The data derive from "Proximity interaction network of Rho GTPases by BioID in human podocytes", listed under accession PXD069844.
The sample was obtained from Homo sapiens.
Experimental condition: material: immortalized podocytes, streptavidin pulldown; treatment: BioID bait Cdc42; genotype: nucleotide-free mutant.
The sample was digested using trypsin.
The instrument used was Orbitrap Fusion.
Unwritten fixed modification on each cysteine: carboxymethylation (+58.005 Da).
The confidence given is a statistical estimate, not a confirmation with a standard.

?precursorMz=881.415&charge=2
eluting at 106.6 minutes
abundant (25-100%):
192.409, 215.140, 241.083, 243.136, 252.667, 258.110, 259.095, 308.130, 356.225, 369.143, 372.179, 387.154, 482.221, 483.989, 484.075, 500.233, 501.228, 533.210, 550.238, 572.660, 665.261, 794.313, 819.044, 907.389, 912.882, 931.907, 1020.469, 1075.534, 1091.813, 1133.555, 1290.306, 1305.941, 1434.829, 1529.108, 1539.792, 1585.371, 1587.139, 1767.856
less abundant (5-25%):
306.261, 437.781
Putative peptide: LEEEQIILEDQNCK
Certainty: 0.99
Modified residues: only the fixed ones
Chemical formula: C73H120N18O30S
Calculated monoisotopic mass: 1760.8138 Da
Intensity explained: 57%
Bond coverage: 10 of 13
Order taken from the database: L1-E2, Q11-N12, C13-K14
Peak annotations:
308.130 y2
550.238 y4
665.261 y5
794.313 y6
907.389 y7
1020.469 y8
1133.555 y9
243.136 b2
372.179 b3
501.228 b4
533.210 y4-NH3
215.140 a2
241.083 int. EE-H2O
258.110 int. EQ
259.095 int. EE
369.143 int. EEQ-H2O
387.154 int. EEQ